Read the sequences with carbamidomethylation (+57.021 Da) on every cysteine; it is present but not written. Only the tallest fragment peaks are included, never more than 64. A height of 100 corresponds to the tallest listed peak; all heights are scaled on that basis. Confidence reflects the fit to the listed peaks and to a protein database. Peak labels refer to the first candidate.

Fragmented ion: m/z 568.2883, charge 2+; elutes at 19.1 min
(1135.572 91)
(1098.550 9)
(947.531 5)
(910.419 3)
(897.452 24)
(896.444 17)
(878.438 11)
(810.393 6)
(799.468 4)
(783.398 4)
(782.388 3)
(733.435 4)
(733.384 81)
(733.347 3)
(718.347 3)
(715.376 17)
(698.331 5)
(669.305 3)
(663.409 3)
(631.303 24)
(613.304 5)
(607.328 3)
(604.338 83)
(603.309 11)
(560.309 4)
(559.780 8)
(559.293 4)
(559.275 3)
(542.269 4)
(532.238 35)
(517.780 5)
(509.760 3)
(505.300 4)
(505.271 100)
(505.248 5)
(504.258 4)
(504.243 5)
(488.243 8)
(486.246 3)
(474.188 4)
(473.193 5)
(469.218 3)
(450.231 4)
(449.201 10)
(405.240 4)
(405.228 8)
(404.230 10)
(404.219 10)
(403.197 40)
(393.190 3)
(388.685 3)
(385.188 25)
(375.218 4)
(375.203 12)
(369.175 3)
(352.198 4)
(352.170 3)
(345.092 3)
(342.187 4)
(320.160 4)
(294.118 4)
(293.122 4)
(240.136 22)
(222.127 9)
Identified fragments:
222.127,b2-H2O
240.136,b2
375.203,a3
385.188,b3-H2O
403.197,b3
404.230,y3
488.243,y4-NH3
504.243,a4
504.258,y8-NH3++
505.271,y4
532.238,b4
559.780,prec-NH3++
603.309,a5
604.338,y5
613.304,b5-H2O
631.303,b5
715.376,y6-H2O
733.384,y6
878.438,y7-H2O
896.444,y7
1135.572,prec
Candidate: [Gln->pyro-Glu]-QKYEVTTQR
ID confidence: 99%
Runners-up: n/a
Calculated mass: 1134.5669 Da
Mass error: -4.3 ppm
Explained intensity: 75%
Backbone bonds with an ion: 5 of 8
Measured neutral mass: 1134.562 Da

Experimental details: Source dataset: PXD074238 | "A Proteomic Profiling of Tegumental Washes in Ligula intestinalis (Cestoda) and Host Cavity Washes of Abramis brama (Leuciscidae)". Sample details: extract: PBS wash with protease inhibitors. The proteins underwent trypsin digestion. Mass spectrometer: timsTOF Pro.